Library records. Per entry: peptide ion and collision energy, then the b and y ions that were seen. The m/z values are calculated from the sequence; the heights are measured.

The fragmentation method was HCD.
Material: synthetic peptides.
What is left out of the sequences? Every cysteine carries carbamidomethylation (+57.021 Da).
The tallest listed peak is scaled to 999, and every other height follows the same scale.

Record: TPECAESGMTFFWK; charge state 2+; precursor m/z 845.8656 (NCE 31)
147.113 480 y1
199.108 869 b2
328.150 470 b3
333.192 999 y2
480.261 669 y3
488.181 330 b4
559.218 210 b5
627.329 310 y4
688.261 220 b6
728.377 300 y5
795.342 440 y13++
859.417 70 y6
916.439 480 y7
963.355 100 b9
1003.471 749 y8
1132.513 599 y9
1203.550 559 y10
1363.581 450 y11
1492.624 290 y12

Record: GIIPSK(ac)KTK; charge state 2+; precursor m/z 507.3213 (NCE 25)
147.113 10 y1
171.113 160 b2
284.197 180 b3
365.727 490 y6++
422.269 330 y7++
633.393 30 y5
730.446 999 y6
843.530 80 y7

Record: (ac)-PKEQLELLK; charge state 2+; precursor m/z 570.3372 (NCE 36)
147.113 769 y1
260.197 569 y2
268.166 410 b2
319.679 40 b5++
373.281 390 y3
384.200 70 b6++
397.208 430 b3
500.806 20 y8++
502.324 230 y4
525.267 230 b4
615.408 270 y5
638.351 230 b5
743.466 420 y6
767.393 380 b6
872.509 999 y7
880.477 300 b7
993.562 50 b8
1000.604 639 y8

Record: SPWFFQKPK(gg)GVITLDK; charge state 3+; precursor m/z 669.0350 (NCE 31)
147.113 150 y1
185.092 290 b2
262.140 170 y2
371.171 310 b3
375.224 80 y3
476.271 120 y4
518.240 120 b4
542.822 240 y9++
589.356 70 y5
606.869 230 y10++
670.898 60 y11++
708.875 30 b11++
744.433 739 y12++
745.445 280 y7
793.367 30 b6
815.941 20 b13++
817.967 999 y13++
911.007 519 y14++
921.462 20 b7
929.996 20 b15++
959.533 20 y15++
987.583 30 y8
1084.636 360 y9
1212.731 70 y10